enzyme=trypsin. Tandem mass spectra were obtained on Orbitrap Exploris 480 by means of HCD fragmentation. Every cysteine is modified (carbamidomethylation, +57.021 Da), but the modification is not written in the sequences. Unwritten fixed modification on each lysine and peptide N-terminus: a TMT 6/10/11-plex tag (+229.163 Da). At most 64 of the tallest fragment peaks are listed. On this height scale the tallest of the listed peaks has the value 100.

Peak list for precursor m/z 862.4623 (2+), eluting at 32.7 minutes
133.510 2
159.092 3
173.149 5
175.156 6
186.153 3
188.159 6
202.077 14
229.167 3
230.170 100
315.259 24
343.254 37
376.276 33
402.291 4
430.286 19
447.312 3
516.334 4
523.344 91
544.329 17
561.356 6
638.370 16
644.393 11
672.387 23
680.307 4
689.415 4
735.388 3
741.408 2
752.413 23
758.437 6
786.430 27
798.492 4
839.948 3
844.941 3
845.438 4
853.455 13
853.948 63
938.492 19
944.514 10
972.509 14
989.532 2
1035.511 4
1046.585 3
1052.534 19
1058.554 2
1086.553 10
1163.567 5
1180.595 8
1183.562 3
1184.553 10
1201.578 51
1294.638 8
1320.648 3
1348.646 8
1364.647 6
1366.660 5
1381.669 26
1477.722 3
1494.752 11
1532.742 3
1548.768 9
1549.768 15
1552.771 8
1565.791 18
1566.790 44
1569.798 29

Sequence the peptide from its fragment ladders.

Given a precursor m/z of 862.4623 and a charge of 2+, the neutral mass equals 1722.910 Da.

Take water plus a proton (19.018) as the start and read the y series from the C-terminus:
y1 376.276: +357.258 = K(+229.16)
y2 523.344: +147.068 = F
y3 638.370: +115.026 = D
y4 752.413: +114.043 = N
y5 938.492: +186.079 = W
y6 1052.534: +114.042 = N
y7 1180.595: +128.061 = Q
y8 1294.638: +114.043 = N
y9 1381.669: +87.031 = S
Gap between the last y ion and the whole peptide (MH+): 342.25 = L/I with the terminal +229.16

Reading from the N-terminal end, the b series starts at a proton (1.007):
b1 343.254: +342.247 = L/I with the terminal +229.16
b2 430.286: +87.032 = S
b3 544.329: +114.043 = N
b4 672.387: +128.058 = Q
b5 786.430: +114.043 = N
b6 972.509: +186.079 = W
b7 1086.553: +114.044 = N
b8 1201.578: +115.025 = D
b9 1348.646: +147.068 = F
Final b -> MH+ less water: 357.26 = K(+229.16)

This spectrum was matched to LSNQNWNDFK, which has a computed mass of 1722.910 Da. The steps do not tell L from I, so the letters chosen there are not shown by the ladders.

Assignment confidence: 99%
Marked peaks: Imm-W (159.092), cleaved tag (230.170), a1 (315.259), b1 (343.254), y1 (376.276), a2 (402.291), b2 (430.286), a3 (516.334), y2 (523.344), b3 (544.329), y3 (638.370), a4 (644.393), b4 (672.387), y4-NH3 (735.388), y4 (752.413), a5 (758.437), b5 (786.430), parent-H2O++ (853.455), parent-NH3++ (853.948), y5 (938.492), a6 (944.514), b6 (972.509), y6-NH3 (1035.511), y6 (1052.534), a7 (1058.554), b7 (1086.553), y7-NH3 (1163.567), y7 (1180.595), b8-H2O (1183.562), b8-NH3 (1184.553), b8 (1201.578), y8 (1294.638), a9 (1320.648), b9 (1348.646), y9-NH3 (1364.647), y9 (1381.669)